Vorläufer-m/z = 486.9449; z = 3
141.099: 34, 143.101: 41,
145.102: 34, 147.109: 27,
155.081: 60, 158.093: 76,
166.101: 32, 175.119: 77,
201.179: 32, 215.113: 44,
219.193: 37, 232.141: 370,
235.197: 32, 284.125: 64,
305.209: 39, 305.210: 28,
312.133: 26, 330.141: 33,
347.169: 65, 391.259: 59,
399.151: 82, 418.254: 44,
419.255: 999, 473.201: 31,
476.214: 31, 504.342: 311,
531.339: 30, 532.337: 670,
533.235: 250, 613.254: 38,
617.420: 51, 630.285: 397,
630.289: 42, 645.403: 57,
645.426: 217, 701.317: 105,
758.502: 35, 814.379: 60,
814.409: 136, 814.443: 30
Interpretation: [+304.2054]-NLILAPGEDGR - 99%
Mods: an iTRAQ 8-plex tag on the N-terminus
Molecular formula: C56[13C]7H107N18[15N]O20
Calculated monoisotopic mass: 1457.8145 Da
Intensity explained: 86%
Cleavages seen: 10 of 10
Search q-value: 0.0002
Source protein: Neurofascin (NFASC, A0ABI7YDU5)
Order not shown by the fragments: none
Annotated peaks:
* 175.119 = y(1)
* 232.141 = y(2)
* 347.169 = y(3)
* 476.214 = y(4)
* 533.235 = y(5)
* 630.285 = y(6)
* 701.317 = y(7)
* 814.409 = y(8)
* 419.255 = b(1)
* 532.337 = b(2)
* 645.426 = b(3)
* 758.502 = b(4)
* 158.093 = y(1)-NH3
* 215.113 = y(2)-NH3
* 330.141 = y(3)-NH3
* 613.254 = y(6)-NH3
* 391.259 = a(1)
* 504.342 = a(2)
* 617.420 = a(3)
* 155.081 = internal PG
* 284.125 = internal PGE
* 399.151 = internal PGED

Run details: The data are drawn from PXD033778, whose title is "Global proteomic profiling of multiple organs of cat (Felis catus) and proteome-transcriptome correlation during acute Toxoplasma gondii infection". The sample derives from Felis catus. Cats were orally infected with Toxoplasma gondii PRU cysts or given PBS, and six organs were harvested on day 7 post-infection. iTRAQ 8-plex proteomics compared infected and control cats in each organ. Conditions of this sample: time: 7 days post-infection. Proteolysis was carried out with trypsin. The instrument used was TripleTOF 5600.